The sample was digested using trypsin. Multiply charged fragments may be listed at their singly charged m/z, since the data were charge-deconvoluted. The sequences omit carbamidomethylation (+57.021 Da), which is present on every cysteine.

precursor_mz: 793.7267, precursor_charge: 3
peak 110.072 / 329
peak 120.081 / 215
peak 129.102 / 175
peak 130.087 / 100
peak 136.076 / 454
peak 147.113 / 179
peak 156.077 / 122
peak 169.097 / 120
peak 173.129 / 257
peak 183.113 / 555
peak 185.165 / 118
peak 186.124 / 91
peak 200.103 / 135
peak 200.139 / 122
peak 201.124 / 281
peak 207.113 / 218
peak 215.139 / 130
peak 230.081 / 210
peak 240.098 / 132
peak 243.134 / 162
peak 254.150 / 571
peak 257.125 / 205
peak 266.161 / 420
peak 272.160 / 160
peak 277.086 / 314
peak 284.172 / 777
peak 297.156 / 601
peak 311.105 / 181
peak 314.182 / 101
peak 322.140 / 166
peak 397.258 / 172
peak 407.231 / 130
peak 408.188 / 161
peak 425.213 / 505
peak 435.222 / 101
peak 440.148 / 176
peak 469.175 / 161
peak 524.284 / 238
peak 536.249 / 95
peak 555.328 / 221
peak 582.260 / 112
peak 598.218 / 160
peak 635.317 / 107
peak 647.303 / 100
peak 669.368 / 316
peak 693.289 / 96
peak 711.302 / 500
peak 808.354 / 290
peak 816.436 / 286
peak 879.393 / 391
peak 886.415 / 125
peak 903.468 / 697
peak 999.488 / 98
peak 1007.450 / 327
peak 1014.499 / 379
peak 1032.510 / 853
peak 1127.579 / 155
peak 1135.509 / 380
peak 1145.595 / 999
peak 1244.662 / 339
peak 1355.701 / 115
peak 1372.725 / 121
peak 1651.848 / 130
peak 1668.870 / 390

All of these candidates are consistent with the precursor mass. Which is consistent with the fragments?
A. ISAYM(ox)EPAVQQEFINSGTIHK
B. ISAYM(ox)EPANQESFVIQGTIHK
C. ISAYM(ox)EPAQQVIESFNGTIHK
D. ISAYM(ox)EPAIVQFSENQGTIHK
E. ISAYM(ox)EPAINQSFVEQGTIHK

C - ISAYM(ox)EPAQQVIESFNGTIHK. The number of matched b and y ions is 13 for A, 12 for B, 21 for C, 12 for D and 13 for E.

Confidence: 99%
Identified fragments: 110.072 immonium H, 120.081 immonium F, 129.102 y1-H2O, 130.087 y1-NH3, 136.076 immonium Y, 147.113 y1, 169.097 internal-PA, 173.129 a2, 183.113 b2-H2O, 200.103 internal-AQ, 201.124 b2, 215.139 internal-TI, 243.134 internal-IE, 254.150 b3-H2O, 257.125 internal-QQ, 266.161 y2-H2O, 272.160 b3, 277.086 internal-M(ox)E, 284.172 y2, 297.156 internal-PAQ, 311.105 internal-YM(ox), 322.140 internal-SAY, 397.258 y3, 407.231 a4, 425.213 internal-PAQQ, 435.222 b4, 440.148 internal-YM(ox)E, 469.175 internal-SAYM(ox), 524.284 internal-PAQQV, 555.328 y5, 582.260 b5, 647.303 b6-CH4SO, 669.368 y6, 693.289 b6-H2O, 711.302 b6, 808.354 b7, 816.436 y7, 879.393 b8, 903.468 y8, 1007.450 b9, 1014.499 y9-H2O, 1032.510 y9, 1127.579 y10-H2O, 1135.509 b10, 1145.595 y10, 1244.662 y11, 1355.701 y12-NH3, 1372.725 y12, 1651.848 y15-NH3, 1668.870 y15